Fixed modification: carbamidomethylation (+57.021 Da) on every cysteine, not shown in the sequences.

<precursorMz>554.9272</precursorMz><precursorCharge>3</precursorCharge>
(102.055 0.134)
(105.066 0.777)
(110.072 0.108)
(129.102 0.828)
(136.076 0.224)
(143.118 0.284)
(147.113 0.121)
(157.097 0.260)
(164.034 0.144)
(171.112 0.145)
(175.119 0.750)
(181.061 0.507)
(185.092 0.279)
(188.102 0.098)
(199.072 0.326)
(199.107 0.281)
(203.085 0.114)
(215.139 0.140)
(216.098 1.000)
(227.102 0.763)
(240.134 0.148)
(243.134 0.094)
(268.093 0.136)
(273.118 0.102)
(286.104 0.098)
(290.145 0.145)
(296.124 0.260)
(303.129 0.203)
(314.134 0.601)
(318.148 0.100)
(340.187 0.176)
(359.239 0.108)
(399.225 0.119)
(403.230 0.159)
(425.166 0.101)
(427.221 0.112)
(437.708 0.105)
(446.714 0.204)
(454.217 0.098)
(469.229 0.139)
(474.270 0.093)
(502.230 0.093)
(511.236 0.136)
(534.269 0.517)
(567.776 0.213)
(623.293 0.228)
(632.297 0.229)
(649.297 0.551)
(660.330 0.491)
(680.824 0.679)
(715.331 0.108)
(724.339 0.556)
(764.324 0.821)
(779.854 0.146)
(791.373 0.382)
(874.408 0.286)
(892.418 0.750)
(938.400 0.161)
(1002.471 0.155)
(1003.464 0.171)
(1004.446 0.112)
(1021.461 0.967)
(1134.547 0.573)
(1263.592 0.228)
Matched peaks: 102.055 is imm E, 157.097 is internal SP-28, 175.119 is y1, 185.092 is internal SP, 188.102 is a2, 199.072 is b2-17, 199.107 is internal PE-28, 215.139 is internal EI-28, 216.098 is b2, 227.102 is internal PE, 243.134 is internal EI, 273.118 is y2-17, 286.104 is b3-17, 290.145 is y2, 296.124 is internal SPE-18, 303.129 is b3, 314.134 is internal SPE, 340.187 is internal PEI, 403.230 is y3, 427.221 is internal SPEI, 437.708 is y7-18^2, 446.714 is y7^2, 454.217 is y11^3, 469.229 is internal PEIE, 502.230 is y8-18^2, 511.236 is y8^2, 534.269 is y4, 567.776 is y9^2, 623.293 is y10-18^2, 632.297 is y10^2, 649.297 is y5, 680.824 is y11^2, 715.331 is y12-18^2, 724.339 is y12^2, 764.324 is y6, 779.854 is y13-17^2, 874.408 is y7-18, 892.418 is y7, 1021.461 is y8, 1134.547 is y9, 1263.592 is y10
Rank 1: SQSPEIEKDDMIDR
Match probability: 99%
Alternative assignments: none
PTMs: none
Chemical formula: C67H111N19O28S
Theoretical neutral mass: 1661.7567 Da
Intensity explained: 71%
Precursor neutral mass: 1661.760 Da
Order not fixed by the main ion series: S1-Q2

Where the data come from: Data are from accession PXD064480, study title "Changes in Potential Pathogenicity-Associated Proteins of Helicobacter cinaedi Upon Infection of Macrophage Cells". Taxon: Helicobacter cinaedi CCUG 18818 = ATCC BAA-847. Sample conditions: strain: ATCC BAA-847. The peptides come from proteins digested with trypsin. Acquired on Q Exactive HF.